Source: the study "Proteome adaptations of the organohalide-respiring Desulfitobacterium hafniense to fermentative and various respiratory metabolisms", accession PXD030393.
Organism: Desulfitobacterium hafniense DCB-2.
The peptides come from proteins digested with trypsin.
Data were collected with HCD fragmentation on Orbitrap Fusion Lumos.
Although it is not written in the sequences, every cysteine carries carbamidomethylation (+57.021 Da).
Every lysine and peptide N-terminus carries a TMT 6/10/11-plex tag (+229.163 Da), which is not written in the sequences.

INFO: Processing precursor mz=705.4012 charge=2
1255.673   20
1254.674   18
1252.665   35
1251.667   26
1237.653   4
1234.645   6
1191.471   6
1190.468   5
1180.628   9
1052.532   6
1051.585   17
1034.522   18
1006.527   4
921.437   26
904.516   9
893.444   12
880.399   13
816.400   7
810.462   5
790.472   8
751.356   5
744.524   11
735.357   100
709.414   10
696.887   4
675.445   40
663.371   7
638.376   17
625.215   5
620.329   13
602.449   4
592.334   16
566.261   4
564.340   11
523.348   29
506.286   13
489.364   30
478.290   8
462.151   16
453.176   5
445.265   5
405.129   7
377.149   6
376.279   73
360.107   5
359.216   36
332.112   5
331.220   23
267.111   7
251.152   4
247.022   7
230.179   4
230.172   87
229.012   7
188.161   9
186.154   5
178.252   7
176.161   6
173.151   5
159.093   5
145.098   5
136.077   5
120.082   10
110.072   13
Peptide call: EFNDWLK
Assignment confidence: almost certain
Alternatives: nothing close
PTMs: only the fixed ones
Chemical formula: C61[13C]8H102N12[15N]2O17
Monoisotopic mass: 1408.7756 Da
Mass error: +8.6 ppm
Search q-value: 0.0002
Protein's organism: Desulfitobacterium hafniense
Observed mass: 1408.788 Da
What each peak is:
120.08 → imm(F)
159.09 → imm(W)
230.17 → whole tag
331.22 → a(1)
359.22 → b(1)
376.28 → y(1)
377.15 → internal-FND
478.29 → a(2)
489.36 → y(2)
506.29 → b(2)
592.33 → a(3)
620.33 → b(3)
675.45 → y(3)
696.89 → precursor-17^2+
735.36 → b(4)
790.47 → y(4)
893.44 → a(5)
904.52 → y(5)
921.44 → b(5)
1006.53 → a(6)
1034.52 → b(6)
1051.59 → y(6)